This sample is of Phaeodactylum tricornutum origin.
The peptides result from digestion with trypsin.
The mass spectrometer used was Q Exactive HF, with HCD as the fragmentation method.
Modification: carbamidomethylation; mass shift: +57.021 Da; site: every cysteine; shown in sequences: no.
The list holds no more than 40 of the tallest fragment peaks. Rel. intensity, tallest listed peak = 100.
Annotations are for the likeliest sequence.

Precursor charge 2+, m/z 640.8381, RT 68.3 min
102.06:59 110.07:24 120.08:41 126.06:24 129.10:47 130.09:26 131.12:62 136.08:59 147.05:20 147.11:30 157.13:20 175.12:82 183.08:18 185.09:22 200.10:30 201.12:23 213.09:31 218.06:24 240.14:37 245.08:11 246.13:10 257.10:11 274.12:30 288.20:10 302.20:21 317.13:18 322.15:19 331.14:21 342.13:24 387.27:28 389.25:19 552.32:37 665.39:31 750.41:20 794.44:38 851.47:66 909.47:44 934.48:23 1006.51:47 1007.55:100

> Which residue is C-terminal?
Arginine, symbol R.

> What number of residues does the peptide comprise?
It contains 11 residues.

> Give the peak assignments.
175.12  y1
288.20  y2
387.27  y3
750.41  y6
851.47  y7
1007.55  y9
274.12  b2
331.14  b3
246.13  a2
317.13  internal CGV
120.08  imm(F)

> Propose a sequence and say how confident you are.
LCGVTTFDVIR
P(correct): 0.99

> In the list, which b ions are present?
b2 and b3.

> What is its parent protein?
malate dehydrogenase (MDH, B7GEG9), residues 177 to 187.

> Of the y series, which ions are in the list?
y1, y2, y3, y6, y7 and y9.